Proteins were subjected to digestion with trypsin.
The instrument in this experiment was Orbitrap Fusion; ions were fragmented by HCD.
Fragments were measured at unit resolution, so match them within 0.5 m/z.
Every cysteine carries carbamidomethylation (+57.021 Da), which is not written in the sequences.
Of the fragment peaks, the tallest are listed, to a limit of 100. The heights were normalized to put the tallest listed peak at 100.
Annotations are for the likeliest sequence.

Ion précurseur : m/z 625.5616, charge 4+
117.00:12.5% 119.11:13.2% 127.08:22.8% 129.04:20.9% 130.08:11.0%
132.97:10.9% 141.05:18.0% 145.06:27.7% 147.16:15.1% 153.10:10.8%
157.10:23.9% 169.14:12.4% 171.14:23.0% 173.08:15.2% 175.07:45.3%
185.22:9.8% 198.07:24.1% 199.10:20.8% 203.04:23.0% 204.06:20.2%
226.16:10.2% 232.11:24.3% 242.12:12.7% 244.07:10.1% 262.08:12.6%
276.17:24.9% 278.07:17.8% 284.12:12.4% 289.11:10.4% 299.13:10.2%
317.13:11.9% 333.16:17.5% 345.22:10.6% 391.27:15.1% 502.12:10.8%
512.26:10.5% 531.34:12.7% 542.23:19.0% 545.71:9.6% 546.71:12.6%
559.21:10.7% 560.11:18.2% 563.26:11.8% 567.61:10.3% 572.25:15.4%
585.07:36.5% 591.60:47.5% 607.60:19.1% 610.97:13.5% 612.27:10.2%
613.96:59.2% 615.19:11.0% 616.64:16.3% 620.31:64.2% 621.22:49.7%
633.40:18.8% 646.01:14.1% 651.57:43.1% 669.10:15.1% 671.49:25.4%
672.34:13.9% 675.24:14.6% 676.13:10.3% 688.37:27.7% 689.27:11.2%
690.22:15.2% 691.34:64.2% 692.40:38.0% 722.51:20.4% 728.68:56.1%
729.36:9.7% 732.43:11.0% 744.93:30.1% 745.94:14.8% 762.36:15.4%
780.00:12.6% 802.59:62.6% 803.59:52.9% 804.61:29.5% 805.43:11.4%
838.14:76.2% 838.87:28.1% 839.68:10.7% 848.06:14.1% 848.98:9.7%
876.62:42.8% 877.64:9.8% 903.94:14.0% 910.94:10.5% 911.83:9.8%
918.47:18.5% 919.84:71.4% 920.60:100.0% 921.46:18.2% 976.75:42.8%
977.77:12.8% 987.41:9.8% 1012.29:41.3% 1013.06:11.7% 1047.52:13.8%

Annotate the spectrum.
117.00,a2
127.08,b2-18
145.06,b2
147.16,y1
198.07,b3-18
278.07,y2
299.13,b4-18
317.13,b4
391.27,y3
585.07,y16(3+)
613.96,y17(3+)
633.40,y5
651.57,y18(3+)
728.68,y20(3+)
732.43,y6
848.06,y15(2+)
876.62,y16(2+)
918.47,y8
919.84,y17(2+)
976.75,y18(2+)
1012.29,y19(2+)

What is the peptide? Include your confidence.
GSATCALSGSNDKFGKDAVLELMK
Confidence: 99%
Runners-up: -

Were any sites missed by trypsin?
Missed cleavages: 2; C-terminal to K13 and K16.

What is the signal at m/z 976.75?
The ion y18(2+) accounts for m/z 976.75: the last 18 residues (LSGSNDKFGKDAVLELMK), charge 2+.